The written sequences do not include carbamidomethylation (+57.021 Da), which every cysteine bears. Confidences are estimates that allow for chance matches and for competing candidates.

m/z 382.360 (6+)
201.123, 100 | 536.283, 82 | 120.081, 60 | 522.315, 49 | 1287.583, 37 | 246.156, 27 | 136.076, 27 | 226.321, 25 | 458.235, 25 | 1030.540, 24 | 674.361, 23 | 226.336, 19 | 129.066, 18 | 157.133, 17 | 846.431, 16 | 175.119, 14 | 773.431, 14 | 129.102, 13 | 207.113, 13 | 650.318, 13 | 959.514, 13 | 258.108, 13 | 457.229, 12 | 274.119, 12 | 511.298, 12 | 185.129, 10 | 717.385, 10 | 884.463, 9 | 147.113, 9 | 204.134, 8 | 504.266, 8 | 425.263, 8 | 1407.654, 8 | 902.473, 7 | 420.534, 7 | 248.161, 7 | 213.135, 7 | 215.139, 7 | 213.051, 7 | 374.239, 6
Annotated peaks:
- 120.08: immonium F
- 136.08: immonium Y
- 175.12: y1
- 213.14: y3++
- 425.26: y3
- 522.32: y4
- 1287.58: b10
What it could be:
1. SRHEEHERPEFVAYPHLR	0.60
Likely co-fragmented peptide: IGAEVYHNLK, charge 3, m/z 381.88; its peaks: y1 147.11, y3 374.24, y4 511.30, y5 674.36, y6 773.43, y7 902.47

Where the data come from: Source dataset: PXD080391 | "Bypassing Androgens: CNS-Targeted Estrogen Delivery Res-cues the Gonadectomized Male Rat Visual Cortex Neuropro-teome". The sample originates from Rattus norvegicus. Visual cortex homogenized in 8 M urea, reduced, alkylated, trypsin digested, C18 cleanup; nanoLC on PepMap Neo C18 with Orbitrap Exploris 480, positive mode, DDA (90 min gradient) and DIA (60 min, variable 8 m/z windows). Sample conditions: strain: Brown Norway; material: visual cortex; treatment: orchiectomy. Digestion protease: trypsin. MS instrument: Orbitrap Exploris 480.